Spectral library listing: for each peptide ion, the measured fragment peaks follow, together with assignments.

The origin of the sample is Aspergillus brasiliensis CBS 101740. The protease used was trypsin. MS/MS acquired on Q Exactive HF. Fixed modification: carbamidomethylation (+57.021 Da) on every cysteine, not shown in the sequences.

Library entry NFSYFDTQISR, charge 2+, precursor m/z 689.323
102.4946 11
120.0810 64 imm F
129.1023 20
136.0757 19 imm Y
147.1128 13
175.0865 14
175.1191 19 y1
201.1224 10 internal IS
217.0981 11
234.1235 100 a2
245.0916 22 b2-NH3
262.1187 39 b2
290.1081 11
331.1398 17 b3-H2O
349.1509 12 b3
356.9811 9
418.8531 11
503.2936 12 y4
604.3403 62 y5
647.2269 11
719.3636 26 y6
866.4366 61 y7
1027.4865 15
1028.4958 16
1029.4998 33 y8
1114.5192 13
1116.5297 61 y9
1311.6382 11
Confidence: high

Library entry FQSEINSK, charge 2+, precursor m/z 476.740
84.0446 1 imm E-H2O
84.0811 2 imm K-NH3
86.0969 5 imm L/I
101.0712 1 imm Q
120.0808 100 imm F
129.1016 4 y1-H2O
131.0493 3
147.1124 3 y1
165.1020 39
171.0758 1
186.0910 2
189.0863 1 internal SE-CO
202.0824 1 internal NS
216.1341 2 y2-H2O
217.0813 6 internal SE
228.1342 2 internal IN
234.1448 8 y2
242.0806 5
248.1389 1 a2
259.1073 10 b2-NH3
276.1337 11 b2
302.6028 1
313.1488 1
315.1668 2 internal INS
330.1673 3 y6-H2O^2+
331.1607 5 y3-NH3
348.1421 1
348.1875 14 y3
385.1940 1
385.6907 1
394.2010 8 y7-H2O^2+
413.2014 1
441.2004 1
444.2489 1 y4-NH3
461.2701 9 y4
572.3042 2 y5-H2O
590.3125 3 y5
659.3324 3 y6-H2O
660.3196 2 y6-NH3
677.3456 32 y6
770.3657 1
787.3823 1
788.3757 8 y7-NH3
805.4034 2 y7
Confidence: high

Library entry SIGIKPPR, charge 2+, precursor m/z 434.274
70.0654 5 imm P
72.0813 27
76.8522 3
84.0813 10 imm K-NH3
86.0968 28 imm L/I
86.2457 5
87.0556 4
96.5634 3
98.9844 39
116.3488 3
120.0811 9
129.1019 54
130.4520 3
136.0750 21
142.6186 4
143.1174 14 internal IG-CO
147.1126 5
171.1132 5 internal IG
173.1282 100 a2
175.1188 14 y1
184.2353 4
201.1233 20 b2
205.4157 4
207.1124 5
210.9497 12
230.8848 5
249.1624 11 y4^2+
258.1142 4
258.1443 27 b3
302.5769 9
302.6178 8
323.5765 4
334.2150 37 y6^2+
340.8634 5
352.1931 8 y3-NH3
369.2236 47 y3
390.7574 8 y7^2+
407.7505 4
497.3193 31 y4
503.3289 6
610.4042 7 y5
611.3898 4
621.2021 4
632.3250 3
667.4237 42 y6
Confidence: high